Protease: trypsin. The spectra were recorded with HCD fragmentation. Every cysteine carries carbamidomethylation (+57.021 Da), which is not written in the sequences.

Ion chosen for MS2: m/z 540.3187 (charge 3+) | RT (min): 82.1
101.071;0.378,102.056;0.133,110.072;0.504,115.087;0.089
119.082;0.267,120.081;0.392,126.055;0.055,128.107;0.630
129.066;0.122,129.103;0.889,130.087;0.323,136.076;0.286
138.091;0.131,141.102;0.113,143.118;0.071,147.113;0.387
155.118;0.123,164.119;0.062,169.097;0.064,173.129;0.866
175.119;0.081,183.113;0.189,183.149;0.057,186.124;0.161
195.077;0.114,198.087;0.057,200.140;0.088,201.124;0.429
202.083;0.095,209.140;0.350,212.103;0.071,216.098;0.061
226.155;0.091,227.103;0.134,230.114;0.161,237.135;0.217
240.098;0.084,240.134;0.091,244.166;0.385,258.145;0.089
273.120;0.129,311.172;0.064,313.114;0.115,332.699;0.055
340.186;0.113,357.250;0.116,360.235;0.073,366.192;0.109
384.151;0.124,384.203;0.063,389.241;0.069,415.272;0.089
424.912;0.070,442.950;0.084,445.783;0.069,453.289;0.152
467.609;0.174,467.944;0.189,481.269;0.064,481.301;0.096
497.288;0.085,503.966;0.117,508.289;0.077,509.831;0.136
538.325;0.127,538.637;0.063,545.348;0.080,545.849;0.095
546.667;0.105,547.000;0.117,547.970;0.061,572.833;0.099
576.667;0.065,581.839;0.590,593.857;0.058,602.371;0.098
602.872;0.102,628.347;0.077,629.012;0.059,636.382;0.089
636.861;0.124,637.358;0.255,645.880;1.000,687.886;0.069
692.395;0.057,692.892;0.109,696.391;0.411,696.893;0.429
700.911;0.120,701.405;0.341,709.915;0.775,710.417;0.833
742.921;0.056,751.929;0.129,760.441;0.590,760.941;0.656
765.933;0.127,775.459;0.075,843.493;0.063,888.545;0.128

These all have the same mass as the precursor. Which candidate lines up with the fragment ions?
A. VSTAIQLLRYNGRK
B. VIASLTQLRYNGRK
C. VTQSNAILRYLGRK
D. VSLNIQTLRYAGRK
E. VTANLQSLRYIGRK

(C)

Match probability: 0.99
Matched peaks: {"y1": 147.113, "y3": 360.235, "y5": 636.382, "y7 2+": 453.289, "y8 2+": 509.831, "y9 2+": 545.348, "y10 2+": 602.371, "y11 2+": 645.880, "y12 2+": 709.915, "y13 2+": 760.441, "b2": 201.124, "y1-H2O": 129.103, "y1-NH3": 130.087, "y6-NH3": 775.459, "y7-NH3": 888.545, "y10-NH3 2+": 593.857, "y12-H2O 2+": 700.911, "y12-NH3 2+": 701.405, "y13-NH3 2+": 751.929, "b2-H2O": 183.113, "b3-H2O": 311.172, "a2": 173.129, "internal SNA": 273.120, "Imm-Q": 101.071, "Imm-Y": 136.076, "y9 2+ isotope": 545.849, "y10 2+ isotope": 602.872, "y12 2+ isotope": 710.417, "y13 2+ isotope": 760.941}